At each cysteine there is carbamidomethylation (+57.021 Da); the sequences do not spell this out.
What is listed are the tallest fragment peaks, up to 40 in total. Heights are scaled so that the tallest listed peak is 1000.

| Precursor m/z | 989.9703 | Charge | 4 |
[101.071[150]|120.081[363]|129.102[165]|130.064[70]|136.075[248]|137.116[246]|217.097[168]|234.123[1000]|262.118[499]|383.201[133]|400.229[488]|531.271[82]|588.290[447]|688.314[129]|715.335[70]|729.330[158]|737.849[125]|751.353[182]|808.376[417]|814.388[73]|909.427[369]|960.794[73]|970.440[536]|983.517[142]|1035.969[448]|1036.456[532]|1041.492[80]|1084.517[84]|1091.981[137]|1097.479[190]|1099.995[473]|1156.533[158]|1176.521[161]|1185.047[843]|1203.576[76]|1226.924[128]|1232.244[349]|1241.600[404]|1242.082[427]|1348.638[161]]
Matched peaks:
234.123  a2
1185.047  y23²⁺
970.440  y19²⁺
262.118  b2
400.229  y3
1099.995  y21²⁺
1035.969  y20²⁺
588.290  y5
808.376  y7
1241.600  y24²⁺
909.427  y8
120.081  Imm-F
1232.244  y35³⁺
136.075  Imm-Y
1097.479  y10
751.353  y6
1176.521  y23-NH3²⁺
729.330  b13-NH3²⁺
1156.533  y22²⁺
101.071  Imm-Q
383.201  y3-NH3
688.314  b12²⁺
737.849  b13²⁺
531.271  y4
960.794  y28³⁺
814.388  b15-NH3²⁺
Sequences that fit: {"NFSDNQLQEGKNVIGLQMGTNRGASQAGMTGYGMPRQ selected as M+1": "90%"}
Monoisotopic mass: 3954.8523 Da
Explained intensity: 77%
Backbone bonds with an ion: 16 of 36
From protein: Transgelin-2 (TAGLN2, P37802)
Protein positions: 161-197
Taxon: Homo sapiens
Measured neutral mass: 3955.852 Da (M+1 peak)

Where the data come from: The biological material was derived from Homo sapiens. The sample: material: cell lysate; method: SILAC, Q Exactive; silac pair: MCF-10A vs MCF-7. For these spectra the fragmentation method was HCD.